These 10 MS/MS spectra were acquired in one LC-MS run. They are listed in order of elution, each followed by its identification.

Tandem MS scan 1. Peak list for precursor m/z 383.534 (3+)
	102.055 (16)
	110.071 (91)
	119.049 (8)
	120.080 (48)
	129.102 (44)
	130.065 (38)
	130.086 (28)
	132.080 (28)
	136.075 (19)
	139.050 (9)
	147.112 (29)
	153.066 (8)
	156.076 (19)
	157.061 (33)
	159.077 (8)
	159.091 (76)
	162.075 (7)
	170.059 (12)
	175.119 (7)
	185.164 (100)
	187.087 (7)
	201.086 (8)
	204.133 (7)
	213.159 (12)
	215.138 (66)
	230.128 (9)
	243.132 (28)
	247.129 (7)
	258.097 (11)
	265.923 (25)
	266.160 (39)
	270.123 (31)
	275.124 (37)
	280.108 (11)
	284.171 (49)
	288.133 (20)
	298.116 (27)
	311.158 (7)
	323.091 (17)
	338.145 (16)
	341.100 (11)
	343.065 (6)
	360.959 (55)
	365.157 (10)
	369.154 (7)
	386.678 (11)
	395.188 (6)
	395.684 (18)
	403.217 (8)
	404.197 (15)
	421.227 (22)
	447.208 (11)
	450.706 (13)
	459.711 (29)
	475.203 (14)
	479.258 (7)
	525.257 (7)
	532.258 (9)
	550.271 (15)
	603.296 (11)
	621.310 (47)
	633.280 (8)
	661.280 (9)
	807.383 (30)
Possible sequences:
1) VIEWAEHHK, 99%
Chemical formula: C53H77N15O14; Bonds covered: 8 of 8
Annotated peaks:
102.055  immonium E
110.071  immonium H
129.102  y1-H2O
130.086  y1-NH3
147.112  y1
159.091  immonium W
185.164  a2
201.086  AE internal
213.159  b2
215.138  IE-CO internal
243.132  IE internal
247.129  HH-CO internal
266.160  y2-H2O
275.124  HH internal
284.171  y2
311.158  y5(2+)
338.145  AEH internal
395.188  y6-H2O(2+)
395.684  y6-NH3(2+)
403.217  y3-H2O
404.197  y6(2+)
421.227  y3
459.711  y7-H2O(2+)
475.203  AEHH internal
525.257  y8(2+)
532.258  y4-H2O
550.271  y4
603.296  y5-H2O
621.310  y5
807.383  y6

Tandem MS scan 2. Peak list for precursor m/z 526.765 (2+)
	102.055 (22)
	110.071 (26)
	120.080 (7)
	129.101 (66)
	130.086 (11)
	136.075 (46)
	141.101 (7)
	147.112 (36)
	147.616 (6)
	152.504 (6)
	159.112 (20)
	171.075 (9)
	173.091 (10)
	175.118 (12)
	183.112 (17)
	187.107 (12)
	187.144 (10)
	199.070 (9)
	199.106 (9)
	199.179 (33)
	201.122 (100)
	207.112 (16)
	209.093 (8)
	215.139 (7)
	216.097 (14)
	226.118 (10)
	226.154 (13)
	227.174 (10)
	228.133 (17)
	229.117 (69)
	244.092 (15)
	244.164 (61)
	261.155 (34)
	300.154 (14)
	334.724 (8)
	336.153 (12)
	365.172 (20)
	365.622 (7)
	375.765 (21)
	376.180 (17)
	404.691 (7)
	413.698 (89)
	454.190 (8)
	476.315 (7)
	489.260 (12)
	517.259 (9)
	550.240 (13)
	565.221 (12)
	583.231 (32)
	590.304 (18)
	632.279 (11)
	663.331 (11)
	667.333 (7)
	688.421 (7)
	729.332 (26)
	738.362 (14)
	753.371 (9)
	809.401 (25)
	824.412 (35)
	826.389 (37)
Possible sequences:
1) VEAYTLDNK, 99%
Chemical formula: C46H73N11O17; Bonds covered: 7 of 8
Annotated peaks:
102.055  immonium E
129.101  y1-H2O
130.086  y1-NH3
136.075  immonium Y
147.112  y1
201.122  a2
229.117  b2
261.155  y2
300.154  b3
336.153  AYT internal
376.180  y3
489.260  y4
590.304  y5
753.371  y6
824.412  y7

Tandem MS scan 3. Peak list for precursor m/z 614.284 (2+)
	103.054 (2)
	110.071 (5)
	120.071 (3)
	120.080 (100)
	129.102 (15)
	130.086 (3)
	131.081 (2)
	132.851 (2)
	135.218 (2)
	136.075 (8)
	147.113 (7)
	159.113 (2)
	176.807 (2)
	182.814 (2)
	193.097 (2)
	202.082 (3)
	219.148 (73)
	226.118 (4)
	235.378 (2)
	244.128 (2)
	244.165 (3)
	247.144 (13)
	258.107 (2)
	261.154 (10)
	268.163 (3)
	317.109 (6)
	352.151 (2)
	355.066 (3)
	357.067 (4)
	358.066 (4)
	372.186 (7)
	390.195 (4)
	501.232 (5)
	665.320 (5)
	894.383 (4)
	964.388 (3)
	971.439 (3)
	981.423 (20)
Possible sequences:
1) FVSNDFQENK, 99%
Chemical formula: C54H78N14O19; Bonds covered: 6 of 9
Annotated peaks:
120.080  immonium F
129.102  y1-H2O
130.086  y1-NH3
147.113  y1
202.082  SN internal
219.148  a2
244.128  y2-NH3
247.144  b2
258.107  QE internal
261.154  y2
317.109  SND internal
372.186  y3-H2O
390.195  y3
501.232  y4-NH3
665.320  y5
894.383  y7
964.388  y8-NH3
981.423  y8

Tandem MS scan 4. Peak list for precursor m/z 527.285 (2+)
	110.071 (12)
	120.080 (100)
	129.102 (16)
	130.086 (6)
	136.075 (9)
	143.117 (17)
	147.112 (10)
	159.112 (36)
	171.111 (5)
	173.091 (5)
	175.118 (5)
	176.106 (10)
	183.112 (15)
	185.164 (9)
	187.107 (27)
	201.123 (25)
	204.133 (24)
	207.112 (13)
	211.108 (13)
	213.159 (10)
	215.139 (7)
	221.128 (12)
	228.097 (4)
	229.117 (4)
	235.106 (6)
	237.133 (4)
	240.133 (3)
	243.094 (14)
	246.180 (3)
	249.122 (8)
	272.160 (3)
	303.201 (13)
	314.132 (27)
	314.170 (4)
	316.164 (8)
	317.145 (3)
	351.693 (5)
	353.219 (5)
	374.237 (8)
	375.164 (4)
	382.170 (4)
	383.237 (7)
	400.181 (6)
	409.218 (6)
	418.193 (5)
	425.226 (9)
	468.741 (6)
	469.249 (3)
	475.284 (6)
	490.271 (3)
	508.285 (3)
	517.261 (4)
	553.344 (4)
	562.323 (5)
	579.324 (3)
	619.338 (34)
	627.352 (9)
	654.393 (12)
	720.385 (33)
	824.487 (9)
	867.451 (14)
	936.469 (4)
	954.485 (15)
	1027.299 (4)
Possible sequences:
1) VSFTGSTAVGK, 99%
Chemical formula: C46H76N12O16; Bonds covered: 9 of 10
Annotated peaks:
120.080  immonium F
129.102  y1-H2O
130.086  y1-NH3
143.117  AV-CO internal
147.112  y1
159.112  a2
171.111  AV internal
173.091  TA internal
187.107  b2
204.133  y2
207.112  SF-CO internal
221.128  FT-CO internal
235.106  SF internal
249.122  FT internal
272.160  TAV internal
303.201  y3
316.164  b3-H2O
317.145  GSTA internal
351.693  y8-H2O(2+)
374.237  y4
425.226  y9-H2O(2+)
468.741  y10-H2O(2+)
475.284  y5
619.338  y7
720.385  y8
867.451  y9
936.469  y10-H2O
954.485  y10

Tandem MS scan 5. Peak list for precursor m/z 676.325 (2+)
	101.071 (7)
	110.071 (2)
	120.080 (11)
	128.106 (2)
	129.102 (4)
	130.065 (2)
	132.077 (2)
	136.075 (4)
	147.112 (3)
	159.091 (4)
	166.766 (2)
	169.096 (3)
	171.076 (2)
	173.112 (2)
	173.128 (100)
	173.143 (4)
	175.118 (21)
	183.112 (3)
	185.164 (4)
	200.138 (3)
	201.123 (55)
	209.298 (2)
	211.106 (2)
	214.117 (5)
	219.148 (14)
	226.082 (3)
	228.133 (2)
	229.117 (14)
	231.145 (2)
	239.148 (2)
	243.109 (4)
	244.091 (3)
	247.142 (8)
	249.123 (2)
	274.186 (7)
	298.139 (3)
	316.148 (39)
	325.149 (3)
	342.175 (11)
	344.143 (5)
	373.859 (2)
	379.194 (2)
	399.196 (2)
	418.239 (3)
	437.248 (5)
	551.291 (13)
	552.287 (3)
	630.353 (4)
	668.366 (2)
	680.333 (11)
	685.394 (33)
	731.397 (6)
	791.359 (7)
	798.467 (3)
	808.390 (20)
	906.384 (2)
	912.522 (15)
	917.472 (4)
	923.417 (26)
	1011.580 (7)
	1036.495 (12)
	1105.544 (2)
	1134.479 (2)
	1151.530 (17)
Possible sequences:
1) SLDLDQENYVR, 99%
Chemical formula: C57H90N16O22; Bonds covered: 9 of 10
Annotated peaks:
101.071  immonium Q
136.075  immonium Y
173.128  a2
175.118  y1
183.112  b2-H2O
201.123  b2
229.117  LD internal
244.091  DQ internal
274.186  y2
298.139  b3-H2O
316.148  b3
344.143  DLD internal
437.248  y3
551.291  y4
680.333  y5
791.359  y6-NH3
808.390  y6
906.384  y7-NH3
923.417  y7
1036.495  y8
1151.530  y9

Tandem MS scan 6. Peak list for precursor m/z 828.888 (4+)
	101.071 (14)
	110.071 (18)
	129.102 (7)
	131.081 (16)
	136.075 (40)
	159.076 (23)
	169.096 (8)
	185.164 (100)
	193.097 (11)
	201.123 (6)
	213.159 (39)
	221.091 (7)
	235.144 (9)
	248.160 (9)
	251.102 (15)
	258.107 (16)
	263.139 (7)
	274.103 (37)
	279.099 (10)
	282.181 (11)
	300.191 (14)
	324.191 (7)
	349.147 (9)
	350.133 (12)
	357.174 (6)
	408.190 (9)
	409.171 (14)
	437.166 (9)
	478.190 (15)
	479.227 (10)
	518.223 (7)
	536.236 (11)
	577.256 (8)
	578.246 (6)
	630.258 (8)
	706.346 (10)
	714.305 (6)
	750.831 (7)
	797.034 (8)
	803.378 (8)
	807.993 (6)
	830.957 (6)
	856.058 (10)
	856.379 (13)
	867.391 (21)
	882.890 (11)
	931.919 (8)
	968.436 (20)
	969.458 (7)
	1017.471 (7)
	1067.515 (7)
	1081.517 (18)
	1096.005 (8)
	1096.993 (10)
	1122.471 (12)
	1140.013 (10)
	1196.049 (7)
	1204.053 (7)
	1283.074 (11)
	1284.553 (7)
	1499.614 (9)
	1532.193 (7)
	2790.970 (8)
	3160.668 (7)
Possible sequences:
1) VISADYVSAESGTGIVHQAPAHGEDDNIAC(+57.02)TK, 90%
Chemical formula: C139H218N40O52S; Bonds covered: 14 of 31
Annotated peaks:
101.071  immonium Q
110.071  immonium H
129.102  y1-H2O
131.081  SA-CO internal
136.075  immonium Y
159.076  SA internal
169.096  AP internal
185.164  a2
201.123  IS internal
213.159  b2
235.144  YV-CO internal
248.160  y2
251.102  DY-CO internal
263.139  YV internal
274.103  SAD internal
279.099  DY internal
282.181  b3-H2O
300.191  b3
350.133  ADY internal
408.190  y3
437.166  SADY internal
479.227  y4
630.258  y11(2+)
706.346  y6
714.305  y13(2+)
803.378  y7-H2O
931.919  y17(2+)
1017.471  b10-H2O
1067.515  y20(2+)
1096.005  y21(2+)
1122.471  y10
1204.053  y23(2+)
1283.074  y25(2+)

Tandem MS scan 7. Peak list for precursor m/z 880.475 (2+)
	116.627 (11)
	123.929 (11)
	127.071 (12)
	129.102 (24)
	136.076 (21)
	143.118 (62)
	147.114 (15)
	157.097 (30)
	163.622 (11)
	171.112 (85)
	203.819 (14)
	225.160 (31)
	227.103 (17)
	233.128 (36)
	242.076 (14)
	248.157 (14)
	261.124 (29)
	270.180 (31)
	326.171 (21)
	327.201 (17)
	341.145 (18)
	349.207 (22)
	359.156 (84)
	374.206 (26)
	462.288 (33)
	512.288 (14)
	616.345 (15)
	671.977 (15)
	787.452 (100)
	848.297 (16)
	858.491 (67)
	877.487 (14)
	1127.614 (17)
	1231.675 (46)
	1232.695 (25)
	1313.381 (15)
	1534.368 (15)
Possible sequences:
1) GIVGSDPYLAPEVLTTK, 99%
Chemical formula: C80H130N18O26; Bonds covered: 10 of 16
Annotated peaks:
129.102  y1-H2O
136.076  immonium Y
143.118  a2
147.114  y1
157.097  VG internal
171.112  b2
227.103  PE internal
233.128  PY-CO internal
248.157  y2
261.124  PY internal
270.180  b3
326.171  PEV internal
327.201  b4
349.207  y3
359.156  VGSD internal
374.206  PYL internal
462.288  y4
616.345  y11(2+)
787.452  y7
858.491  y8
1231.675  y11

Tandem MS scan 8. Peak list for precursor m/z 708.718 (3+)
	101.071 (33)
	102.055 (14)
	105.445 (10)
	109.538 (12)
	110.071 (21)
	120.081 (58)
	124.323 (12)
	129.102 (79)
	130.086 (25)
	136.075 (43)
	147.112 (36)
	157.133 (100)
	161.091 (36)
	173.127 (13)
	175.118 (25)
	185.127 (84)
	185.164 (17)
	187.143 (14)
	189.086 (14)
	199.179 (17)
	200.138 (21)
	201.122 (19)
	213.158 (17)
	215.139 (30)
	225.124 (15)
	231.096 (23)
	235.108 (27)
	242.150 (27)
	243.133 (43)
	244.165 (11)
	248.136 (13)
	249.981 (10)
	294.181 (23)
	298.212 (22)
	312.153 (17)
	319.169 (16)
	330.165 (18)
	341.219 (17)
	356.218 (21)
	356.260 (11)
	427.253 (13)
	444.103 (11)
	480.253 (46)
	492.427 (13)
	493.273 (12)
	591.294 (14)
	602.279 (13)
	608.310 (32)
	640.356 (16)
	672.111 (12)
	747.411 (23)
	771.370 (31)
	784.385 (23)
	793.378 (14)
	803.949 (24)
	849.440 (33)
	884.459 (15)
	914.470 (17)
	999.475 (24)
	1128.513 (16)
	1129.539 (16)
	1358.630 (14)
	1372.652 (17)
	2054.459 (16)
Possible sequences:
1) ALLELQVTKEDLYQSFAR, 99%
Chemical formula: C96H154N24O30; Bonds covered: 10 of 17
Annotated peaks:
101.071  immonium Q
102.055  immonium E
120.081  immonium F
136.075  immonium Y
157.133  a2
175.118  y1
185.127  b2
298.212  b3
356.218  LLE internal
427.253  b4
480.253  y4
591.294  y5-NH3
608.310  y5
771.370  y6
784.385  y13-NH3(2+)
849.440  y14(2+)
884.459  y7
999.475  y8
1128.513  y9

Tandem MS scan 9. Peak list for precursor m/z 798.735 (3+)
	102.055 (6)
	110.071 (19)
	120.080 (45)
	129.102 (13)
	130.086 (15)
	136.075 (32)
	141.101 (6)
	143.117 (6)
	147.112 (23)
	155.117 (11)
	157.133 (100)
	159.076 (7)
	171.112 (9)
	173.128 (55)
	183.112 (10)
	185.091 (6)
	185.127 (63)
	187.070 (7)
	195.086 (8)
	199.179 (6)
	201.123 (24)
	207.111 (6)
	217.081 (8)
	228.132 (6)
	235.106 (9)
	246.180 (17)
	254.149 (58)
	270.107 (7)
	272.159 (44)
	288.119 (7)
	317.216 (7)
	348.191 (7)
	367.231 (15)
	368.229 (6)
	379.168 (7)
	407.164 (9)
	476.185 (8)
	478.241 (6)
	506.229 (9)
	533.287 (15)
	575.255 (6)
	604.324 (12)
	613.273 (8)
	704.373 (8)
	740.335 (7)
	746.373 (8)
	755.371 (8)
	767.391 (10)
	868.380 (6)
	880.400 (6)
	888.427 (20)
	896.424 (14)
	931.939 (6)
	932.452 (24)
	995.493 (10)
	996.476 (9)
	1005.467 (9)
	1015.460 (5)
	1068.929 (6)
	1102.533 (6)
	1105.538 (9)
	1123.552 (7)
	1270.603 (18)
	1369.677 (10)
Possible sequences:
1) ALSIFSPDGHVFQVEYASEAVK, 99%
Chemical formula: C110H164N26O34; Bonds covered: 16 of 21
Annotated peaks:
102.055  immonium E
110.071  immonium H
120.080  immonium F
129.102  y1-H2O
130.086  y1-NH3
136.075  immonium Y
143.117  AV-CO internal
147.112  y1
157.133  a2
159.076  AS internal
171.112  AV internal
173.128  LS-CO internal
183.112  LS-H2O internal
185.091  SP internal
185.127  b2
195.086  GH internal
201.123  LS internal
207.111  FS-CO internal
217.081  SE internal
228.132  QV internal
235.106  FS internal
246.180  y2
254.149  b3-H2O
270.107  PDG internal
272.159  b3
317.216  y3
348.191  SIF internal
367.231  b4-H2O
407.164  PDGH internal
506.229  PDGHV internal
533.287  y5
604.324  y6
767.391  y7
888.427  y16(2+)
896.424  y8
931.939  y17(2+)
995.493  y9
996.476  y18-H2O(2+)
1005.467  y18(2+)
1105.538  y20(2+)
1123.552  y10
1270.603  y11
1369.677  y12

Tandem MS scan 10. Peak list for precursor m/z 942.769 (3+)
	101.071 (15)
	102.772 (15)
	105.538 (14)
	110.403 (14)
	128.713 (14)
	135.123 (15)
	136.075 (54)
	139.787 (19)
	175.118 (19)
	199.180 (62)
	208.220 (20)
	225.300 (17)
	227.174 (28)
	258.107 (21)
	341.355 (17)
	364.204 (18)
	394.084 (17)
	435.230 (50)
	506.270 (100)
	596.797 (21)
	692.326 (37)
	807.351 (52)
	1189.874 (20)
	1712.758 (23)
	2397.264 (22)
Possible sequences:
1) LLENGDKWEQEIQYC(+57.02)LDADAPYR, 90%
Chemical formula: C124H184N32O42S; Bonds covered: 6 of 22
Annotated peaks:
101.071  immonium Q
136.075  immonium Y
175.118  y1
199.180  a2
227.174  b2
258.107  EQ internal
435.230  y3
506.270  y4
692.326  y6
807.351  y7

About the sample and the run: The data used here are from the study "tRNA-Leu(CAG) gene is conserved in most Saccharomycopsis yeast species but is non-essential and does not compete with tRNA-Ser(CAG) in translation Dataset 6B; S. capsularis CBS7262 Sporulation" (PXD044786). The sample was sourced from Saccharomycopsis capsularis. The study asks whether the tRNA-Leu(CAG) gene retained in Saccharomycopsis yeasts is used in translation, which would give Leu at CUG codons instead of the usual Ser. This dataset holds proteomes of sporulating Saccharomycopsis capsularis strain CBS7262 cells, analysed as fractionated peptides or whole cell lysate, to check the amino acid decoded at CUG sites. Proteolysis was carried out with trypsin. Spectra were acquired by HCD fragmentation; the instrument was Q Exactive.